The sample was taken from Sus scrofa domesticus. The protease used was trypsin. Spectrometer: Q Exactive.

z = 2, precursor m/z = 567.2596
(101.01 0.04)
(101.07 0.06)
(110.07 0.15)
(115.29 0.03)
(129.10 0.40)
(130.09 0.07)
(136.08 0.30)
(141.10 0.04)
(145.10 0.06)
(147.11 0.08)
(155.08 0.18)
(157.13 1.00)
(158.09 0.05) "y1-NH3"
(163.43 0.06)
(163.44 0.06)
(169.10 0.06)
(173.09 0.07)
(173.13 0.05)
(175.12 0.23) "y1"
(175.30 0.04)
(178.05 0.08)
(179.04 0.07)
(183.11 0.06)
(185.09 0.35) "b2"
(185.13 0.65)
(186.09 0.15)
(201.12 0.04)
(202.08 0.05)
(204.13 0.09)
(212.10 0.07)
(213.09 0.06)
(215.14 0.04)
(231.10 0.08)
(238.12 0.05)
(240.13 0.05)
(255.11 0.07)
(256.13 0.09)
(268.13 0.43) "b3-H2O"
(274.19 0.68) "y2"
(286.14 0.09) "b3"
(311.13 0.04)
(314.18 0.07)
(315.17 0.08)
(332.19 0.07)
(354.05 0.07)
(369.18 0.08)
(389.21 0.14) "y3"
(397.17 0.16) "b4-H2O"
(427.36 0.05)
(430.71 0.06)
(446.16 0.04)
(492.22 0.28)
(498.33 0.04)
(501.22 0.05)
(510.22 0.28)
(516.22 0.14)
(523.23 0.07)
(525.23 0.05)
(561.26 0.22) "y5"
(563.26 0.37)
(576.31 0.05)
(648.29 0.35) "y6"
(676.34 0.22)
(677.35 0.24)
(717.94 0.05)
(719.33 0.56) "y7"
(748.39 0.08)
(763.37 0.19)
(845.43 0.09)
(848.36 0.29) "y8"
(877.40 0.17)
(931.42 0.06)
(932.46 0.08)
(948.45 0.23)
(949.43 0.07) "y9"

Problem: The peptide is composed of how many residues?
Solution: The peptide has 11 residues.

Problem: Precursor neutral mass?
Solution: A neutral mass of 1132.505 Da follows from (m/z − 1.00728) × 2.

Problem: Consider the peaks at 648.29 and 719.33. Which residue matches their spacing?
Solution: The step is 71.04; alanine (A) has residue mass 71.04 and matches it.

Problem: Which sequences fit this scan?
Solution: [+42.0106]-AATEASGDDVR
Probability correct: 0.99